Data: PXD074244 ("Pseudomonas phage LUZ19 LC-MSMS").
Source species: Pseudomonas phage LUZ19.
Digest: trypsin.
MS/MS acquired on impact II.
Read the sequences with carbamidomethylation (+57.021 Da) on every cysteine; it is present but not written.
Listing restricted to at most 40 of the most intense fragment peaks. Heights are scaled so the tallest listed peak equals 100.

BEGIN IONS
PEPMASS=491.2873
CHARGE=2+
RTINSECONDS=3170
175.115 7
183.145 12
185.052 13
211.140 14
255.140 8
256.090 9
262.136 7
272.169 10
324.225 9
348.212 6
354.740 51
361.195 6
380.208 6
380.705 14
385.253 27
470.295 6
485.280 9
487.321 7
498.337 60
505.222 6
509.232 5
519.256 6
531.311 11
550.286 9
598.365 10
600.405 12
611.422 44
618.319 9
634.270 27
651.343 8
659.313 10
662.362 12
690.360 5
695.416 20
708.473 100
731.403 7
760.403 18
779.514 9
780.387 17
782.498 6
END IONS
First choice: DSAPLILPR
Match probability: 0.99
Molecular formula: C44H76N12O13; Calculated monoisotopic mass: 980.5655 Da; Mass error: -5.5 ppm; Explained intensity: 51%; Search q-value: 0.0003; Protein match: Internal virion protein (gp36, A9J7C3); Location: 617-625
Fragment annotation: 272.17 y2; 385.25 y3; 498.34 y4; 611.42 y5; 708.47 y6; 354.74 y6²⁺; 779.51 y7; 256.09 b3-H2O; 324.23 internal PLI